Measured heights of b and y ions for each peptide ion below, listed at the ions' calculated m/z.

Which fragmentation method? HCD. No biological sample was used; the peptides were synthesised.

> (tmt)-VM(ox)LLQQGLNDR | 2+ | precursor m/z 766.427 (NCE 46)
1056.580 7 y9; 943.496 5 y8; 702.442 3 b4; 702.353 4 y6; 589.358 14 b3; 574.294 11 y5; 517.273 5 y4; 476.274 20 b2; 404.189 7 y3; 329.239 56 b1;
290.146 9 y2; 175.119 100 y1

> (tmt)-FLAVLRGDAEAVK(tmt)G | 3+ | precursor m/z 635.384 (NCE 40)
1372.779 16 b11; 975.531 29 y8; 803.482 70 y6; 773.512 43 b5; 764.456 34 y13(2+); 736.427 23 b12(2+); 732.445 23 y5; 707.914 20 y12(2+); 686.893 32 b11(2+); 660.428 100 b4;
651.374 46 b10(2+); 603.403 62 y4; 586.853 11 b9(2+); 561.360 89 b3; 551.335 96 b8(2+); 532.366 39 y3; 490.323 41 b2; 465.310 14 b6(2+); 433.297 88 y2; 377.239 61 b1

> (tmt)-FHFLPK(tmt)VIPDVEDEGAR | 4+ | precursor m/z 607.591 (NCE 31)
1199.590 1 y11; 1100.522 3 y10; 987.438 100 y9; 890.385 10 y8; 883.996 2 y14(2+); 876.534 3 b11(2+); 827.454 44 y13(2+); 827.000 9 b10(2+); 778.928 1 y12(2+); 774.450 13 b4;
720.960 39 b8(2+); 676.290 15 y6; 664.418 23 b7(2+); 661.366 18 b3; 614.884 6 b6(2+); 551.669 2 b10(3+); 550.765 1 y10(2+); 547.247 13 y5; 514.298 29 b2; 494.223 24 y9(2+);
480.976 12 b8(3+); 443.281 68 b7(3+); 432.220 11 y4; 410.258 36 b6(3+); 387.729 39 b4(2+); 377.239 2 b1; 331.187 47 b3(2+); 303.178 6 y3; 257.652 6 b2(2+); 175.119 3 y1

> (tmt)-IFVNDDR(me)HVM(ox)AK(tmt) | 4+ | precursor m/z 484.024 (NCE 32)
933.488 7 b6; 818.461 24 b5; 795.917 3 y11(2+); 722.382 4 y10(2+); 703.434 4 b4; 672.848 26 y9(2+); 670.370 13 b9(2+); 620.835 100 b8(2+); 615.827 21 y8(2+); 594.348 52 y3;
589.391 28 b3; 558.313 14 y7(2+); 552.306 38 b7(2+); 530.947 4 y11(3+); 500.800 5 y6(2+); 496.261 14 b10(3+); 490.323 92 b2; 448.901 8 y9(3+); 447.313 89 y2; 447.249 15 b9(3+);
415.741 4 y5(2+); 414.226 13 b8(3+); 376.276 40 y1; 372.545 54 y7(3+); 347.212 10 y4(2+); 343.254 40 b1; 334.202 10 y6(3+); 297.678 15 y3(2+)

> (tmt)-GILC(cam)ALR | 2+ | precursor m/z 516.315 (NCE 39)
857.512 20 b6; 745.439 27 y6; 744.428 68 b5; 673.390 59 b4; 632.355 13 y5; 519.271 8 y4; 513.360 46 b3; 400.276 32 b2; 359.240 6 y3; 288.203 7 y2;
287.192 17 b1; 175.119 100 y1

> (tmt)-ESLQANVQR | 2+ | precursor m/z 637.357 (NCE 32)
1099.594 34 b8; 971.536 36 b7; 915.501 60 y8; 872.468 70 b6; 828.469 17 y7; 758.425 44 b5; 715.385 23 y6; 687.387 69 b4; 587.326 21 y5; 559.329 48 b3;
516.289 10 y4; 446.245 35 b2; 414.738 3 y7(2+); 402.246 9 y3; 359.213 66 b1; 303.178 14 y2; 175.119 100 y1

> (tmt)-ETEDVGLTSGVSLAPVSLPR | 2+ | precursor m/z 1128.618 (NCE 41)
1552.906 7 y16; 1453.837 8 y15; 1396.816 3 y14; 1317.674 2 b11; 1283.732 6 y13; 1218.605 5 b10; 1182.684 6 y12; 1095.652 4 y11; 1074.552 5 b8; 1038.631 2 y10;
973.504 14 b7; 939.562 8 y9; 860.420 33 b6; 852.530 4 y8; 803.398 18 b5; 739.446 9 y7; 704.330 100 b4; 668.409 19 y6; 589.303 16 b3; 472.288 9 y4;
460.260 16 b2; 385.256 6 y3; 359.213 38 b1; 272.172 27 y2; 175.119 11 y1

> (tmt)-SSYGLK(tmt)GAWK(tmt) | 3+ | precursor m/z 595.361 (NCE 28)
737.403 9 b5; 734.440 37 y9(2+); 704.903 29 b9(2+); 690.924 28 y8(2+); 690.414 53 y4; 633.392 13 y3; 611.863 98 b8(2+); 609.392 53 y7(2+); 580.881 15 y6(2+); 576.345 47 b7(2+);
562.355 48 y2; 547.834 100 b6(2+); 524.339 43 y5(2+); 404.234 15 b2; 376.276 41 y1; 317.202 31 b1

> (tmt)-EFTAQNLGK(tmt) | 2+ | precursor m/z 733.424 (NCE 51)
920.468 1 b6; 806.425 4 b5; 678.366 10 b4; 607.329 28 b3; 546.381 5 y3; 506.281 39 b2; 433.297 16 y2; 376.276 10 y1; 359.213 100 b1